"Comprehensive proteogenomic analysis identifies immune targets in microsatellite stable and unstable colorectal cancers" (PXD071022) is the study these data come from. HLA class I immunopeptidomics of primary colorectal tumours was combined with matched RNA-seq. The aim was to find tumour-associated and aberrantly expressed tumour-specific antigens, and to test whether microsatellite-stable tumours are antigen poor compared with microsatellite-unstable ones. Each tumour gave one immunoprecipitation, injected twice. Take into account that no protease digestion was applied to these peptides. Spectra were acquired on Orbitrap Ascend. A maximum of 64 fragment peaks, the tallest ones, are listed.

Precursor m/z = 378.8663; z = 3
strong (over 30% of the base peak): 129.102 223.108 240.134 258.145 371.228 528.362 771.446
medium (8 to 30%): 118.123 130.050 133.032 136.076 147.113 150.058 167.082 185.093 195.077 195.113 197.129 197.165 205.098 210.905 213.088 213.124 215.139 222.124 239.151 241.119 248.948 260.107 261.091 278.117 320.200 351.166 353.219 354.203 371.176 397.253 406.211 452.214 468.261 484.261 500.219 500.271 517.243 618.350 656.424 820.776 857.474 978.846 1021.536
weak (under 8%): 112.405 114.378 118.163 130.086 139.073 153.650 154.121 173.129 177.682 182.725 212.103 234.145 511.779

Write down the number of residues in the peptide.
9 amino acid residues.

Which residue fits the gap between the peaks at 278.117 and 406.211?
Observed difference: 128.094. Matching residue: lysine (K). Residue mass: 128.095.

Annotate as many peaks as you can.
* 150.058 = y1
* 278.117 = y2
* 406.211 = y3
* 258.145 = b2
* 371.228 = b3
* 500.271 = b4
* 857.474 = b7
* 260.107 = y2-H2O
* 261.091 = y2-NH3
* 517.243 = y4-NH3
* 240.134 = b2-H2O
* 241.119 = b2-NH3
* 353.219 = b3-H2O
* 354.203 = b3-NH3
* 484.261 = b8-H2O++

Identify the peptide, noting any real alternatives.
KEIETQKQM
Probability correct: 99%
Probable co-eluting peptide: LSYDQPRKK, 3+, precursor 378.88. Ions: y1 147.113, y4 528.362, y5 656.424, y6 771.446, y8 1021.536